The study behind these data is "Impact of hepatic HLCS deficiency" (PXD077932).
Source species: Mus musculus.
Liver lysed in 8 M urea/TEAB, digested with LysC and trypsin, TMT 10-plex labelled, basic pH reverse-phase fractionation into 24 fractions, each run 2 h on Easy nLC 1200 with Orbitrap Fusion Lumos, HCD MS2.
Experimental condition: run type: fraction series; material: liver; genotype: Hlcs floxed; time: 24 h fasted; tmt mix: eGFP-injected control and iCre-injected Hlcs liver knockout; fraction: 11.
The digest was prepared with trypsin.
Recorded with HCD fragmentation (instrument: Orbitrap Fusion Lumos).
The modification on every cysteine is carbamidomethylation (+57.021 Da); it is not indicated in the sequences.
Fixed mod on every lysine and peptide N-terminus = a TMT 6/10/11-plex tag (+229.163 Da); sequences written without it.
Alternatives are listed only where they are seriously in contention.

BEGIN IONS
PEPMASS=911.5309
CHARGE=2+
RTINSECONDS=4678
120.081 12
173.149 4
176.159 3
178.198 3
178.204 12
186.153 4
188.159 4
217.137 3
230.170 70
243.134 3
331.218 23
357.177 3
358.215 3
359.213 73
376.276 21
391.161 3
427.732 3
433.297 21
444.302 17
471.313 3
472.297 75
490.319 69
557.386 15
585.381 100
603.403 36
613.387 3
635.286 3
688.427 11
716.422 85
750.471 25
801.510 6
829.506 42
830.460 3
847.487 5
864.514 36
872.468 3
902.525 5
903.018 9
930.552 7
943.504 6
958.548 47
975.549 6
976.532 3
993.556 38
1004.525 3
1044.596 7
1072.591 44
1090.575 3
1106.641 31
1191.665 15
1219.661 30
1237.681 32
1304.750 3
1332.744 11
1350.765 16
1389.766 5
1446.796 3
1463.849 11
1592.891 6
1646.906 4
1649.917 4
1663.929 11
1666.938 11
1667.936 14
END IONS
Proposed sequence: ELLMLENFIGGK
Confidence: high
Modifications: only the fixed ones
Calculated monoisotopic mass: 1821.0476 Da
Mass error: -0.2 ppm
Cleavages seen: 11 of 11
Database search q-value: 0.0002
Neutral mass: 1821.047 Da
Order not fixed by the main ion series: none
Fragment ions:
mz,ion
376.276,y1
433.297,y2
490.319,y3
603.403,y4
750.471,y5
864.514,y6
993.556,y7
1106.641,y8
1237.681,y9
1350.765,y10
1463.849,y11
359.213,b1
472.297,b2
585.381,b3
716.422,b4
829.506,b5
958.548,b6
1072.591,b7
1219.661,b8
1332.744,b9
1389.766,b10
1446.796,b11
847.487,y6-NH3
975.549,y7-H2O
976.532,y7-NH3
331.218,a1
444.302,a2
557.386,a3
688.427,a4
801.510,a5
930.552,a6
1044.596,a7
1191.665,a8
1304.750,a9
902.525,precursor-H2O(2+)
903.018,precursor-NH3(2+)
243.134,internal-LE
357.177,internal-LEN
358.215,internal-LLM
391.161,internal-ENF
120.081,imm F
230.170,whole tag